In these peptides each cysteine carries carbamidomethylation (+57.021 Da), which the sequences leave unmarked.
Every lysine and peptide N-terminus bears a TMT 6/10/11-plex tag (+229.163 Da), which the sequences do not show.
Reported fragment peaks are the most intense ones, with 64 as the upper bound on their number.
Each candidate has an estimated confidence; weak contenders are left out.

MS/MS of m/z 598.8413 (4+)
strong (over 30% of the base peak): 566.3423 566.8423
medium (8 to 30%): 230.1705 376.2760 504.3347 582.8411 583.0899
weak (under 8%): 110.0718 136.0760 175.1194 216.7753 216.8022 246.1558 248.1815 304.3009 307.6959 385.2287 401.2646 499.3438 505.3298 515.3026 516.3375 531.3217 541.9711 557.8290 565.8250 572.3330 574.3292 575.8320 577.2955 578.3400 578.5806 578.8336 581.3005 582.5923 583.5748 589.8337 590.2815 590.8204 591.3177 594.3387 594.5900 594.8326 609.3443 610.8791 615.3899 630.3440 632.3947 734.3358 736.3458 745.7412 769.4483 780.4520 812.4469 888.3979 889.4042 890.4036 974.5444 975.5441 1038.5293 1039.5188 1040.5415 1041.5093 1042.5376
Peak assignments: 566.3423 [b6-H2O^2+], 582.8411 [precursor-CH4SO^4+], 583.0899 [precursor-CH4SO^4+ M+1], 230.1705 [cleaved tag], 376.2760 [y1], 504.3347 [y2], 110.0718 [imm H], 632.3947 [y3], 385.2287 [y4^2+], 594.5900 [precursor-NH3^4+], 594.3387 [precursor-H2O^4+], 812.4469 [b10^2+], 541.9711 [b10^3+], 401.2646 [b3^2+], 630.3440 [b12^3+], 769.4483 [y4]
Ranking:
1. DVKPHNVM[Oxidation]IDHQQK	fairly confident
Modified residues: oxidation on M8 | Monoisotopic mass: 2391.3301 Da | Precursor error: +2.5 ppm | Share of listed intensity explained: 38% | Bonds covered: 5 of 13 | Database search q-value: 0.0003 | Protein match: Casein kinase II subunit alpha (Csnk2a2, F7FH41) | Observed mass: 2391.336 Da | Order not shown by the fragments: D1-K3, P4-D10

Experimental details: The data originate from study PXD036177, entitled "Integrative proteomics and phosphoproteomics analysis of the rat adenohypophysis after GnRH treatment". The sample derives from Rattus norvegicus. Conditions of this sample: material: adenohypophysis; multiplexed conditions: negative control and GnRH (gonadorelin) treated. The enzyme used for digestion was trypsin. MS/MS on Q Exactive HF, fragmentation by HCD.